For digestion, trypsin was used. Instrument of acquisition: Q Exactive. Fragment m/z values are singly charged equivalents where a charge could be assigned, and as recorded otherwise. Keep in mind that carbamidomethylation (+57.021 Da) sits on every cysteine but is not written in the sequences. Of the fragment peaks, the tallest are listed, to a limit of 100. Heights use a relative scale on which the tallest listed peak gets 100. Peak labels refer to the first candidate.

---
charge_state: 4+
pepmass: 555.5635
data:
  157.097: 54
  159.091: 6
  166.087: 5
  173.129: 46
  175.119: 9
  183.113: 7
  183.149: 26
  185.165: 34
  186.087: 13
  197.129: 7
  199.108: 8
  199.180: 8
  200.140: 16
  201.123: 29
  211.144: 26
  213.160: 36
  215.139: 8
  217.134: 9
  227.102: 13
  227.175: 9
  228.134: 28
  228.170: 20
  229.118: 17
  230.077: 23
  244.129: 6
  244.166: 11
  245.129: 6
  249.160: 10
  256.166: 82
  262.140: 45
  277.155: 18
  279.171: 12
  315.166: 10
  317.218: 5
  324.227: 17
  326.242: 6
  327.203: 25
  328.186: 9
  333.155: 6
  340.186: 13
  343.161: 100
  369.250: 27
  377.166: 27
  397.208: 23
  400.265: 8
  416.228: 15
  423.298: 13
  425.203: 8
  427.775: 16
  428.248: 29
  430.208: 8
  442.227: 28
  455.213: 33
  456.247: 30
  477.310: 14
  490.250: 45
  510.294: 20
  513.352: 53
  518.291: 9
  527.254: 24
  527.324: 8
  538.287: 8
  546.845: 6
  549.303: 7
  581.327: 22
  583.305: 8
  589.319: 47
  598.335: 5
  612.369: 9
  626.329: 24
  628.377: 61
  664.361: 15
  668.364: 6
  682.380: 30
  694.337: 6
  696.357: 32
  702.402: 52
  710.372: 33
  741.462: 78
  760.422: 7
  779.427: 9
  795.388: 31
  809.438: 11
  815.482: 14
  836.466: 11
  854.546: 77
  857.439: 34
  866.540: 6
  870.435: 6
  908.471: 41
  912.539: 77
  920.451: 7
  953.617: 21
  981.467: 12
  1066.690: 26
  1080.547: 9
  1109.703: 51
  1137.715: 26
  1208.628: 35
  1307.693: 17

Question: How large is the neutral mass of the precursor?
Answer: Using (m/z − 1.00728) × 4, the mass is 2218.225 Da.

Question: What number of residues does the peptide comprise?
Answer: A total of 20 residues.

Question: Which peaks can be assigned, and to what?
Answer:
211.144  b2-NH3
228.170  b2
244.129  y2-H2O
262.140  y2
324.227  int. PLL
326.242  int. LLV
328.186  int. VID
333.155  int. FGQ
340.186  int. PEL
377.166  y3
423.298  int. VPLL
430.208  int. PFGQ
455.213  int. PELD
490.250  y4
589.319  y5
626.329  int. PPFGQV
664.361  b6-H2O
682.380  b6
702.402  y6
760.422  y14-H2O²⁺
779.427  b7
815.482  y7
912.539  y8
1208.628  b11
1307.693  b12

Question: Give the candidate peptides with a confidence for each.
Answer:
  VKPELDPPFGQVPLLVIDDK (almost certain, 99%)

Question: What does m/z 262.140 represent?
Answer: The signal at m/z 262.140 is annotated y2: the last 2 residues (DK), charge 1+.

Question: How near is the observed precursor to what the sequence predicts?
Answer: Theoretical m/z 555.5635; mass error 0.0 ppm.